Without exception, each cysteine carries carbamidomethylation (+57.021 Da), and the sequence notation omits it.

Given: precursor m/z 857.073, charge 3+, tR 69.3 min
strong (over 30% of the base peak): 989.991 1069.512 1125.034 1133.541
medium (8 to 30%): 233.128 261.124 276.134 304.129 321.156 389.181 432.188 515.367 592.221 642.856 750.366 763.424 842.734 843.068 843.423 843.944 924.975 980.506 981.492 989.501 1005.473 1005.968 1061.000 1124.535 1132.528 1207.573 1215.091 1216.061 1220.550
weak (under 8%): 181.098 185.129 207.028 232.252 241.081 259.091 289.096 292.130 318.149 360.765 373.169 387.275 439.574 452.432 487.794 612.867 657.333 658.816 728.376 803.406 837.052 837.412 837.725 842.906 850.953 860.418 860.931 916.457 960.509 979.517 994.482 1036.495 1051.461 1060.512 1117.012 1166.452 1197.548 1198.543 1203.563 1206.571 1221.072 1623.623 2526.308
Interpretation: [Carbamyl]-PYQCEYCLQYFSRTDRVLK [99%]
Mods: carbamylation on the N-terminus
Chemical formula: C113H169N31O34S2
Theoretical neutral mass: 2568.1890 Da
Share of listed intensity explained: 47%
Cleavages seen: 8 of 18
Protein: Zinc finger protein 148 (ZNF148, Q9UQR1)
Residues: 254-272
Precursor neutral mass: 2568.197 Da
Marked peaks: 515.367 [y4], 487.794 [y8(2+)], 642.856 [y10(2+)], 763.424 [y12(2+)], 924.975 [y14(2+)], 989.501 [y15(2+)], 1069.512 [y16(2+)], 1133.541 [y17(2+)], 304.129 [b2], 432.188 [b3], 592.221 [b4], 916.457 [y14-17(2+)], 1060.512 [y16-18(2+)], 1061.000 [y16-17(2+)], 1124.535 [y17-18(2+)], 1125.034 [y17-17(2+)], 276.134 [a2], 289.096 [int. QC], 292.130 [int. YQ]

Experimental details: The sample is from Homo sapiens. The proteins were cleaved with trypsin. How were the ions fragmented? By HCD.